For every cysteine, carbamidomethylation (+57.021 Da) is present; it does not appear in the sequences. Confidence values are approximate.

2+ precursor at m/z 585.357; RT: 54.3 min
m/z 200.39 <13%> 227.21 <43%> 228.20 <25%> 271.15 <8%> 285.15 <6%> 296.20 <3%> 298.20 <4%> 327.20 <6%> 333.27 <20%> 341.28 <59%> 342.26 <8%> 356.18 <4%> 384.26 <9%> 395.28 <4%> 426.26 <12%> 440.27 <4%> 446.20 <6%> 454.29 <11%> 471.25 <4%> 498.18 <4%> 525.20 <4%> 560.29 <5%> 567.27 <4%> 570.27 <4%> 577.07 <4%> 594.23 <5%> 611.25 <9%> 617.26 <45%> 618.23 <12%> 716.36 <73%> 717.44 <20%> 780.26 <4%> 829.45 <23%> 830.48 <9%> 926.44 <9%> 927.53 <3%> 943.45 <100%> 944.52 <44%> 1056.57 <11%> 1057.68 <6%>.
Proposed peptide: IINIVGNLWK, very strong, 99%
Mods: none
Chemical formula: C56H92N14O13
Matched intensity: 79%
Bonds covered: 8 of 9
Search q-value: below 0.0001
Protein's organism: Bacillus subtilis
Order not shown by the fragments: W9-K10
Assigned peaks: 333.27 [y2]; 446.20 [y3]; 560.29 [y4]; 617.26 [y5]; 716.36 [y6]; 829.45 [y7]; 943.45 [y8]; 1056.57 [y9]; 227.21 [b2]; 341.28 [b3]; 454.29 [b4]; 926.44 [y8-NH3]; 426.26 [a4]; 618.23 [y5 isotope]; 717.44 [y6 isotope]; 830.48 [y7 isotope]; 927.53 [y8-NH3 isotope]; 944.52 [y8 isotope]; 1057.68 [y9 isotope]

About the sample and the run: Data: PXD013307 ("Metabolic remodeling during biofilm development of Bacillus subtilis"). The origin of the sample is Bacillus subtilis subsp. subtilis NCIB 3610 = ATCC 6051 = DSM 10. Experimental condition: strain: NCIB 3610; material: pellicle biofilm cells; time: 28 h. Digestion of the proteins employed trypsin. Fragmentation = HCD. Low-resolution MS/MS; allow 0.5 m/z on fragment masses.